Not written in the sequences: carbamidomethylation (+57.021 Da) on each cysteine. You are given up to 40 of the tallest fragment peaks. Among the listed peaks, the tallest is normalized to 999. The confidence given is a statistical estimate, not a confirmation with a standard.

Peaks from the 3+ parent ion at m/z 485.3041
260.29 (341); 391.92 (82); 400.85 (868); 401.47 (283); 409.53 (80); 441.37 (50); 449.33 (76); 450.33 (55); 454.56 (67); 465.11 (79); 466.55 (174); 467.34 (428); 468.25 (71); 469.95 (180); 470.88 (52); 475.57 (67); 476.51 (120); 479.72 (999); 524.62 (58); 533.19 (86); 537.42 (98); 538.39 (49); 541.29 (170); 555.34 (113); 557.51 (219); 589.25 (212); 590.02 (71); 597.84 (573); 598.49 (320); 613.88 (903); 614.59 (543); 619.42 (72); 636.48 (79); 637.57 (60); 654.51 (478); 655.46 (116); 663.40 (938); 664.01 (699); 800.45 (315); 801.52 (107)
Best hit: KVILTVPAKDEIK, 99%
Modified residues: none; Protein: Glyceraldehyde-3-phosphate dehydrogenase (gap, P46795); Organism: Borreliella burgdorferi; Residues the ladder does not order: L4-T5, P7-D10, I12-K13
Assigned peaks:
* 260.29 = y2
* 391.92 = y7-H2O^2
* 400.85 = y7^2
* 441.37 = y8-H2O^2
* 479.72 = prec-H2O^3
* 533.19 = b10^2
* 537.42 = b5-H2O
* 555.34 = b5
* 557.51 = y10^2
* 597.84 = b11^2
* 613.88 = y11^2
* 636.48 = b6-H2O
* 654.51 = b6 or b12^2
* 663.40 = y12^2
* 800.45 = y7
* 801.52 = y7+i

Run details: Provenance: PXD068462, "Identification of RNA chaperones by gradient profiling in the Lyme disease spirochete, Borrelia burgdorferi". Biological source: Borreliella burgdorferi. Sample conditions: run type: fraction series; strain: B31-5A4; material: cell lysate; medium: BSK-II medium; extract: glycerol gradient 10-40% fraction; fraction: fraction 4. The enzyme used for digestion was trypsin. How were the spectra acquired? On LTQ Orbitrap Velos, using CID. The fragment scans are low resolution (about ±0.5 m/z).